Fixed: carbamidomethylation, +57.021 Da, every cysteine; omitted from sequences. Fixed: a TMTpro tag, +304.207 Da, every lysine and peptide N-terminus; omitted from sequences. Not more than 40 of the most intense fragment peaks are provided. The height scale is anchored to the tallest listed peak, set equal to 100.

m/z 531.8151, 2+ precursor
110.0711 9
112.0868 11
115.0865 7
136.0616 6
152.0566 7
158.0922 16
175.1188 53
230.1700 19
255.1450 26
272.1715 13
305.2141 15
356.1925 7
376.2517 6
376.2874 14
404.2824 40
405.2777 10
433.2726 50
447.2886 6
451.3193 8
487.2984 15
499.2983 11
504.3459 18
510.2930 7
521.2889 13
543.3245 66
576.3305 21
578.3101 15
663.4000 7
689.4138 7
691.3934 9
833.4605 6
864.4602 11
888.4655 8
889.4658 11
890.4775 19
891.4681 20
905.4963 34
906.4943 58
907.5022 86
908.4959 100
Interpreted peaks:
y1 +R	175.1188
y4 +LQA	487.2984
b1 +A	376.2517
b2 +A	447.2886
b3 +E	576.3305
b4 +L	689.4138
y1-NH3	158.0922
Imm-R-NH3	112.0868
tag ion	305.2141
Likeliest peptide: AAELQAR
Probability correct: 90%
Also possible: -
Mods: only the fixed ones; Bonds covered: 5 of 6; Precursor neutral mass: 1061.616 Da

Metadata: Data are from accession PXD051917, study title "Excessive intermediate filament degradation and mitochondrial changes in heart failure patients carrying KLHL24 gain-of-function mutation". The sample originates from Homo sapiens. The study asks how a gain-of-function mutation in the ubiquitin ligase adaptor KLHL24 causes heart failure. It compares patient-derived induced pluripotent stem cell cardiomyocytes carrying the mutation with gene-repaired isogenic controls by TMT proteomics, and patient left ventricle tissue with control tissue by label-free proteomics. The digestion used trypsin. Peptides were fragmented with HCD and the spectra were recorded on Orbitrap Exploris 480.